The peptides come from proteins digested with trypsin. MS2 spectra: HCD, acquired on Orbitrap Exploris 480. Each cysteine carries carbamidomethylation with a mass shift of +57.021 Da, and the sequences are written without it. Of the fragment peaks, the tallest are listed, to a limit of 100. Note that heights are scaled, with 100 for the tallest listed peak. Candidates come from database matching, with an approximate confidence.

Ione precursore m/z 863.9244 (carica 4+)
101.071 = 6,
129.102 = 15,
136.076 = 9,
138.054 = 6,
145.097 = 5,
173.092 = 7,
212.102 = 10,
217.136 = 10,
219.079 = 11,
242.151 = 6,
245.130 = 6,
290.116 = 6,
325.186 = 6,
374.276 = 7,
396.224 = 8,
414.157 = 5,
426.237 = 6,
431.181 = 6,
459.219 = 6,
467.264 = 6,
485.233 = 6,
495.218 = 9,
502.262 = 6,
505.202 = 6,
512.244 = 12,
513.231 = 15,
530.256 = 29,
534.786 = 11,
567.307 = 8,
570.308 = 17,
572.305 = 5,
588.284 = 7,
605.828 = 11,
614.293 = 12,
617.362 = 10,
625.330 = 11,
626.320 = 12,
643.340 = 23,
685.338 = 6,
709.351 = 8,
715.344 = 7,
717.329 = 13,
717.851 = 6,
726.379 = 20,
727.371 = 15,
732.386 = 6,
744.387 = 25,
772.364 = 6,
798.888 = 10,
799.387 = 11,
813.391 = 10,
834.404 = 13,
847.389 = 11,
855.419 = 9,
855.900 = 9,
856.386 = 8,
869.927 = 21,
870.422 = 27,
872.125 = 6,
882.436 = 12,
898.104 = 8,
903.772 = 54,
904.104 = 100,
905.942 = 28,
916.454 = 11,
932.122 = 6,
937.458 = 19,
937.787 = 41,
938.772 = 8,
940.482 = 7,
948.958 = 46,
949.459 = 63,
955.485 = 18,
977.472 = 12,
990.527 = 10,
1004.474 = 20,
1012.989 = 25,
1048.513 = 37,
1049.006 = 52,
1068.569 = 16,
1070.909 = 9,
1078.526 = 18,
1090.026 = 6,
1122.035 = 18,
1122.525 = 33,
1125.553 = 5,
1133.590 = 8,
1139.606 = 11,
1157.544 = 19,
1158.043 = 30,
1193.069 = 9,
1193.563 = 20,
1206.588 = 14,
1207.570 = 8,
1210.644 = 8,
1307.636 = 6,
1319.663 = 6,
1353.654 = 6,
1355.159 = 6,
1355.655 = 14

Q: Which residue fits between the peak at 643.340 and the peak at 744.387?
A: Delta = 101.047; match: threonine (T) (residue mass 101.048).

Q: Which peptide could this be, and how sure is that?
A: ATGSNVITPGGLAAM(+15.99)AQSAAAYNADCKLDQDKVK, 99%

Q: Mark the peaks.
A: 374.276 y3 | 617.362 y5 | 732.386 y6 | 1133.590 y9 | 567.307 y9(2+) | 1319.663 y11 | 798.888 y13(2+) | 834.404 y14(2+) | 869.927 y15(2+) | 948.958 y17(2+) | 1012.989 y18(2+) | 1048.513 y19(2+) | 1122.035 y20(2+) | 1157.544 y21(2+) | 1193.069 y22(2+) | 1355.159 y26(2+) | 903.772 y26(3+) | 937.458 y27(3+) | 173.092 b2 | 530.256 b6 | 643.340 b7 | 744.387 b8 | 955.485 b11 | 1068.569 b12 | 1139.606 b13 | 1210.644 b14 | 129.102 y1-H2O | 1004.474 y18-NH3(2+) | 1090.026 y20-CH4SO(2+) | 212.102 b3-H2O | 414.157 b5-NH3 | 512.244 b6-H2O | 513.231 b6-NH3 | 625.330 b7-H2O | 626.320 b7-NH3 | 726.379 b8-H2O | 727.371 b8-NH3 | 145.097 a2 | 502.262 a6 | 219.079 int AM(+15.99) | 242.151 int GLA | 290.116 int AAM(+15.99) | 325.186 int PGGL | 396.224 int PGGLA | 467.264 int PGGLAA | 101.071 imm Q | 136.076 imm Y | 799.387 y13(2+) isotope | 870.422 y15(2+) isotope | 904.104 y26(3+) isotope | 937.787 y27(3+) isotope | 949.459 y17(2+) isotope | 1049.006 y19(2+) isotope | 1158.043 y21(2+) isotope | 1193.563 y22(2+) isotope | 1355.655 y26(2+) isotope
Another precursor seems to contribute: SSNSFQTLFENQNGR/2 at m/z 864.89, with 588.284 y5 | 717.329 y6 | 1078.526 y9 | 1206.588 y10 | 1353.654 y11